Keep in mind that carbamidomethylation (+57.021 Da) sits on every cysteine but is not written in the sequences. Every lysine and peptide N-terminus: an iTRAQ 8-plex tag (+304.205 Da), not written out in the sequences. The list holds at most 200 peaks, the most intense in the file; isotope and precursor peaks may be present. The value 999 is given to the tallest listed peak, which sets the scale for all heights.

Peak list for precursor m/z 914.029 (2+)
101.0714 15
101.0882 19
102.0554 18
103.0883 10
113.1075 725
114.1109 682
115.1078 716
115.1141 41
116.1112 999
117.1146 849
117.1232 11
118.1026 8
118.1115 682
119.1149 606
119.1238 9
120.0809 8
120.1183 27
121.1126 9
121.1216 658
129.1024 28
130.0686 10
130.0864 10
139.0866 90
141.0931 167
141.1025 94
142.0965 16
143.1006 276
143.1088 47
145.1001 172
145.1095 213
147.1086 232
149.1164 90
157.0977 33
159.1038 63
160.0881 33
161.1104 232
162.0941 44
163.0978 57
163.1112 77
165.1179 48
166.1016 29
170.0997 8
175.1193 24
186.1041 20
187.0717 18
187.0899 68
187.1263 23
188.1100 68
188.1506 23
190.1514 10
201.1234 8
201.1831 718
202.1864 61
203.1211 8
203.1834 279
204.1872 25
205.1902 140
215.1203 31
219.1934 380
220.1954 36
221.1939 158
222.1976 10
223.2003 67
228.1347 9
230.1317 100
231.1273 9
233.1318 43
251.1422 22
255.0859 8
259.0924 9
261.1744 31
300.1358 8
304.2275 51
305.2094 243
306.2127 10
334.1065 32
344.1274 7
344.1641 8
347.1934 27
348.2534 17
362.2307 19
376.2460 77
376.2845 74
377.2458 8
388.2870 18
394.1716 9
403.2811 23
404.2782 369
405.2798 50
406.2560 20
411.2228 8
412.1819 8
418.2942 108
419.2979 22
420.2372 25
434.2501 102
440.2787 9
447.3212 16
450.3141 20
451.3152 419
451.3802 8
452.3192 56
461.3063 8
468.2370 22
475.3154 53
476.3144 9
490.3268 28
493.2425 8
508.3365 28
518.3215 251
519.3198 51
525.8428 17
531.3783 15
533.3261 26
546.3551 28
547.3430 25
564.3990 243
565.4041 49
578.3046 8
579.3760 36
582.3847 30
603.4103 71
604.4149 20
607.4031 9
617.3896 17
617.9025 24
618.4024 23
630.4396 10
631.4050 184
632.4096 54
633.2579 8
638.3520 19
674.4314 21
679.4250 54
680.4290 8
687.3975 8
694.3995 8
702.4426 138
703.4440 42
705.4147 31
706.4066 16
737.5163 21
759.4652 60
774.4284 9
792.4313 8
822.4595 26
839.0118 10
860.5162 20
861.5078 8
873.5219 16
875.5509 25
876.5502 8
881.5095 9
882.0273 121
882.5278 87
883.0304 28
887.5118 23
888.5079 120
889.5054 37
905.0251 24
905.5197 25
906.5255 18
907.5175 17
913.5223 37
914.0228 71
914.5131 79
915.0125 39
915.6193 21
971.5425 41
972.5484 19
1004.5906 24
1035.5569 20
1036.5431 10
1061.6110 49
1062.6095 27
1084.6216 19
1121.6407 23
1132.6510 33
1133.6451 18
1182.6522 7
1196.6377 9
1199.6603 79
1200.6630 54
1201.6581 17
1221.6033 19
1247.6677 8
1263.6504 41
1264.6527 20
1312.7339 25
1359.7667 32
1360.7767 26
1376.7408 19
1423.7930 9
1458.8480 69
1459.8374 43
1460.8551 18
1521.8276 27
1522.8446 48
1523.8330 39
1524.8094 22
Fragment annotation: 451.3152 -> y1 +K, 564.3990 -> y2 +I, 679.4250 -> y3 +D, 1196.6377 -> y8, 404.2782 -> b1 +V, 518.3215 -> b2 +N, 631.4050 -> b3 +L, 702.4426 -> b4 +A, 759.4652 -> b5 +G, 888.5079 -> b6 +E, 1263.6504 -> b9 +M[+15.9949]ID, 1376.7408 -> b10 +I, 875.5509 -> y5-CH4SO, 1004.5906 -> y6-CH4SO, 1061.6110 -> y7-CH4SO, 1132.6510 -> y8-CH4SO, 1359.7667 -> y10-CH4SO, 971.5425 -> b7-CH4SO, 1084.6216 -> b8-CH4SO, 1312.7339 -> b10-CH4SO, 376.2845 -> a1, 490.3268 -> a2, 603.4103 -> a3, 860.5162 -> a6, 882.0273 -> prec-CH4SO²⁺, 905.0251 -> prec-H2O²⁺, 914.0228 -> prec²⁺, 334.1065 -> internal-GEM[+15.9949], 102.0554 -> immonium E, 305.2094 -> tag ion, 113.1075 -> reporter, 114.1109 -> reporter, 115.1078 -> reporter, 115.1141 -> reporter, 116.1112 -> reporter, 117.1146 -> reporter, 118.1026 -> reporter, 118.1115 -> reporter, 119.1149 -> reporter, 120.1183 -> reporter, 121.1126 -> reporter, 121.1216 -> reporter, 306.2127 -> tag ion 13C, 405.2798 -> b1 13C, 452.3192 -> y1 13C, 519.3198 -> b2 13C, 565.4041 -> y2 13C, 604.4149 -> a3 13C, 632.4096 -> b3 13C, 680.4290 -> y3 13C, 703.4440 -> b4 13C, 876.5502 -> y5-CH4SO 13C, 882.5278 -> prec-CH4SO²⁺ 13C, 883.0304 -> prec-CH4SO²⁺ 13C2, 889.5054 -> b6 13C, 905.5197 -> prec-H2O²⁺ 13C, 972.5484 -> b7-CH4SO 13C, 1062.6095 -> y7-CH4SO 13C, 1133.6451 -> y8-CH4SO 13C, 1264.6527 -> b9 13C, 1360.7767 -> y10-CH4SO 13C
Candidate: VNLAGEM[+15.9949]IDIK (prob. 99%)
Modifications: oxidation on M7; Molecular formula: C66[13C]14H139N19[15N]2O24S; Monoisotopic mass: 1826.0433 Da; Cleavages seen: 9 of 10; From protein: Heat shock protein 40 (dnaJ, B0JXG3); Residues: 180-190; Taxon: Microcystis aeruginosa; Residues whose order the peaks leave open: M7-I8

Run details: Sample species: Microcystis aeruginosa. The sample: strain: FACHB-905; material: cells; medium: BG-11 with varied phosphorus; time: 7 days; mixed conditions: phosphorus 5.4 mg/L (2 replicates), 0.054 mg/L (3 replicates), 0 mg/L (3 replicates); fraction: SCX fraction 5. Proteins were proteolysed with trypsin. How were the spectra acquired? On Q Exactive HF, using HCD.